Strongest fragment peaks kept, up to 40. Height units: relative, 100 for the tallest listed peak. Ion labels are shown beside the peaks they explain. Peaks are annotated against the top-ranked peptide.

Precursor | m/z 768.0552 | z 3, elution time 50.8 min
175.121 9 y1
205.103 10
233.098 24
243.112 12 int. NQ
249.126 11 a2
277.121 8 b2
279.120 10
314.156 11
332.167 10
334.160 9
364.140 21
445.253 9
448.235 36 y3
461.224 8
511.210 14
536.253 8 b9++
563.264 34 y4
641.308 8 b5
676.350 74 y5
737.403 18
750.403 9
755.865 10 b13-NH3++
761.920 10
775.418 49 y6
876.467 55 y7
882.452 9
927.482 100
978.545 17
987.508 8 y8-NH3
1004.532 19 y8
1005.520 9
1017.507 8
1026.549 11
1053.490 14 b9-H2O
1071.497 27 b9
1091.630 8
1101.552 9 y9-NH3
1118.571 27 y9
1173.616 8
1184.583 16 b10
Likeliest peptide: EFLNHTNTNINQTVIDWSR - high, 99%
Mods: none; Formula: C100H152N30O33; Calculated monoisotopic mass: 2301.1138 Da; Explained intensity: 57%; Backbone bonds with an ion: 11 of 18
Apparently also in the isolation window: MTVLILQPELHNK [z=2] - b2 233.098, b3 332.167, b4 445.253, y6 737.403, y8 978.545, y9 1091.630

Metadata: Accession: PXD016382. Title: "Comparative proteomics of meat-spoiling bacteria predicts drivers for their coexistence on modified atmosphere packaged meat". Recorded for this sample: material: bacterial cells; medium: meat simulation medium; time: exponential growth phase. Proteolytic enzyme: trypsin. MS/MS on Q Exactive HF-X, fragmentation by HCD.